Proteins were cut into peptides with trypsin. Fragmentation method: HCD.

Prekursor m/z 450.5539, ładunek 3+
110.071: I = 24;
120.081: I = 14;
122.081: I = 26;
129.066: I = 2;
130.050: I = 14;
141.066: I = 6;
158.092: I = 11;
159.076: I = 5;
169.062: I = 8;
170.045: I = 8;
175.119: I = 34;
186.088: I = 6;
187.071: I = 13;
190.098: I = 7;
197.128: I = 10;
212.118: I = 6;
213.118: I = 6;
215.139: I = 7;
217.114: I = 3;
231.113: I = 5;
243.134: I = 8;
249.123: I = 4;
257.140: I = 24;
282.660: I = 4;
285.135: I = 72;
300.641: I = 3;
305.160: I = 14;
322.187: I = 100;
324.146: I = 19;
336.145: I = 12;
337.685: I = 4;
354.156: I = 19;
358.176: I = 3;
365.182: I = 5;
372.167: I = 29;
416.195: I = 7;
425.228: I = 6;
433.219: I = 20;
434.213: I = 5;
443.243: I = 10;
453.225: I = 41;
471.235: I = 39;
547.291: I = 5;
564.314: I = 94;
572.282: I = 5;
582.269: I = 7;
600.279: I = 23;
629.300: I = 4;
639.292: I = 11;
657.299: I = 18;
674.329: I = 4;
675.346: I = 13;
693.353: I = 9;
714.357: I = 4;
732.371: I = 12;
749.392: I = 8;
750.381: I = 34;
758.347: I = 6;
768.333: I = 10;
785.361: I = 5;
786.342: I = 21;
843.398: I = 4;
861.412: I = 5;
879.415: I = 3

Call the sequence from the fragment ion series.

For precursor m/z 450.5539 and charge 3+: neutral mass 1348.640 Da.

y ladder (C-terminus first), start = water + proton (19.018):
y1 175.119: +156.101 = R
y2 322.187: +147.068 = F
y4 564.314: +242.127 = perhaps E + L/I, or K + N (order unknown)
y5 693.353: +129.039 = a gap consistent with E
y6 750.381: +57.028 = G
y7 879.415: +129.034 = E
End of the y ladder to MH+: 470.23 = an unread stretch

Here is the b series, read from the N-terminus and starting from a proton (1.007):
b2 285.135: +284.128 = perhaps F + H (order unknown)
b3 372.167: +87.032 = S
b4 471.235: +99.068 = V
b5 600.279: +129.044 = E
b6 657.299: +57.020 = G
b7 786.342: +129.043 = a gap consistent with E

From these steps alone: {284.128}SVEG{129.043}{242.127}FR.

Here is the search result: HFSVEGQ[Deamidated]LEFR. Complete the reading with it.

- HF: calculated 284.127, observed 284.128
- Q[Deamidated]: calculated 129.043, observed 129.043
- LE: calculated 242.127, observed 242.127
The whole peptide comes to 1348.641 Da, against 1348.640 measured.

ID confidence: 99%
Peak annotations: {"y2": 322.19, "y4": 564.31, "b2": 285.14, "b4-H2O": 453.23, "b4": 471.24, "y6": 750.38, "y1": 175.12, "b3": 372.17, "a2": 257.14, "immonium H": 110.07, "b5": 600.28, "b7": 786.34, "y3-H2O": 433.22, "b3-H2O": 354.16, "b6": 657.30, "y2-NH3": 305.16, "immonium F": 120.08, "y5-H2O": 675.35, "internal EG": 187.07, "y6-H2O": 732.37, "y1-NH3": 158.09, "b6-H2O": 639.29, "b7-H2O": 768.33, "a4": 443.24, "y5": 693.35, "internal EG-H2O": 169.06, "internal Q[Deamidated]L": 243.13, "b5-H2O": 582.27, "internal Q[Deamidated]L-CO": 215.14, "a7": 758.35, "y7-H2O": 861.41, "internal EG-CO": 159.08, "a5": 572.28, "y4-NH3": 547.29, "y4^2": 282.66, "a6": 629.30, "y3-H2O^2": 217.11, "b5^2": 300.64, "y7": 879.42}